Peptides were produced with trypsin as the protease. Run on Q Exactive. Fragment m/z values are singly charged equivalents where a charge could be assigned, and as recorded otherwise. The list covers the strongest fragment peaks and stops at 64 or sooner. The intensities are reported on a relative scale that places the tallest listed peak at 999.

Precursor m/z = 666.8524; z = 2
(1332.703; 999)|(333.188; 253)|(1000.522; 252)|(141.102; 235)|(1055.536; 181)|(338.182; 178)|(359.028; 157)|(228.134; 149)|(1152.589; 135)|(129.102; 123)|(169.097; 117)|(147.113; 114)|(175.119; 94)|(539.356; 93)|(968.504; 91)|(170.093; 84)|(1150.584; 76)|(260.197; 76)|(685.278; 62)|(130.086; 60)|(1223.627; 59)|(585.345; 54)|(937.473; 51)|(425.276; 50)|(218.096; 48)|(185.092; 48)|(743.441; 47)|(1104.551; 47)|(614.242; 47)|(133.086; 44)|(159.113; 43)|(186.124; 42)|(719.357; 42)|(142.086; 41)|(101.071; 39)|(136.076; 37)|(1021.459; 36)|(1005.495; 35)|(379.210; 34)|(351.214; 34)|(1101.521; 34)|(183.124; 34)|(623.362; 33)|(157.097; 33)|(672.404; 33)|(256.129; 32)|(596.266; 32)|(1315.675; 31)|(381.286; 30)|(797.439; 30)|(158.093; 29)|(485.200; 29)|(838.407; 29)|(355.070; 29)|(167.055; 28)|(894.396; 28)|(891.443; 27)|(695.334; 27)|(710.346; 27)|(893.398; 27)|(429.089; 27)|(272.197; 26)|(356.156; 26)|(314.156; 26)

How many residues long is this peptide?
Residue count: 12.

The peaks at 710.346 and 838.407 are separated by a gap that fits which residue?
A residue mass of 128.059, that of glutamine (Q), matches the observed gap of 128.061.

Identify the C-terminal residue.
Arginine, R.

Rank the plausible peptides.
(+26.02)-RGGVVQYVDASR (confidence 0.90)

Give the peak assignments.
* 175.119 = y(1)
* 333.188 = y(3)
* 710.346 = y(6)
* 838.407 = y(7)
* 937.473 = y(8)
* 1150.584 = y(11)
* 183.124 = b(1)
* 623.362 = b(6)
* 1000.522 = b(9)
* 158.093 = y(1)-NH3
* 379.210 = b(4)-NH3
* 1332.703 = precursor
* 101.071 = imm. Q
* 136.076 = imm. Y

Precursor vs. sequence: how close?
The calculated m/z equals 666.8546; accordingly, the error equals -3.3 ppm.

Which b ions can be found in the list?
b1, b6 and b9.

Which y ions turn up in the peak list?
y1, y3, y6, y7, y8 and y11.

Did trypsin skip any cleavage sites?
1, on the C-terminal side of R1.